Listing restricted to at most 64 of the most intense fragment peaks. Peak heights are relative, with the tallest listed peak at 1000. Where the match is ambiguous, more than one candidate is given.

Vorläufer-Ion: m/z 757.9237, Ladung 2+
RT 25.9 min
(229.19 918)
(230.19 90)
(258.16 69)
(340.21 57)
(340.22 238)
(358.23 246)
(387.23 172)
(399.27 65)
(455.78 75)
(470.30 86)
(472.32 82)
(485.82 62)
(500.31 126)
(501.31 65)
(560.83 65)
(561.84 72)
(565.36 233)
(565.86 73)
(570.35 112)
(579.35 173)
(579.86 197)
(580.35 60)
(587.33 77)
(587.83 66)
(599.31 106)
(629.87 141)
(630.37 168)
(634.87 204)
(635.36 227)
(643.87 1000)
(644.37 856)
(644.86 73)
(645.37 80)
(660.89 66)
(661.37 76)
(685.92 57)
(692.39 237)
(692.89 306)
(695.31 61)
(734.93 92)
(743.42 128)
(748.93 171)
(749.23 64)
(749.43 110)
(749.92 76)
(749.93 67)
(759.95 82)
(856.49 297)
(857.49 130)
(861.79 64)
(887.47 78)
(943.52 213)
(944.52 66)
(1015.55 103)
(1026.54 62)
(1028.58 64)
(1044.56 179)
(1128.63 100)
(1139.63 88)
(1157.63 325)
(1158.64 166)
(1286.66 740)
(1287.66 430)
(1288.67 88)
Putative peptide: SGNKIKDLSTIEPL, 0.70; alternatively SGNKLKDISTLEPL, 0.25
Peaks accounted for (top candidate):
  229.19 y2
  358.23 y3
  887.47 y8
  1015.55 y9
  1128.63 y10
  685.92 y12++
  387.23 b4
  500.31 b5
  743.42 b7
  856.49 b8
  943.52 b9
  1044.56 b10
  1157.63 b11
  579.35 b11++
  1286.66 b12
  643.87 b12++
  692.39 b13++
  340.22 y3-H2O
  1026.54 b10-H2O
  1139.63 b11-H2O
  472.32 a5
  748.93 precursor-H2O++
  857.49 b8 13C
  944.52 b9 13C
  1158.64 b11 13C
  1287.66 b12 13C

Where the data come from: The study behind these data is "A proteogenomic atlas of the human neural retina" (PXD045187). Taxon: Homo sapiens. Recorded for this sample: material: neural retina; clinical group: healthy (no visual impairment). For digestion, chymotrypsin was used. The data come from timsTOF Pro 2. The fragment scans are low resolution (about ±0.5 m/z).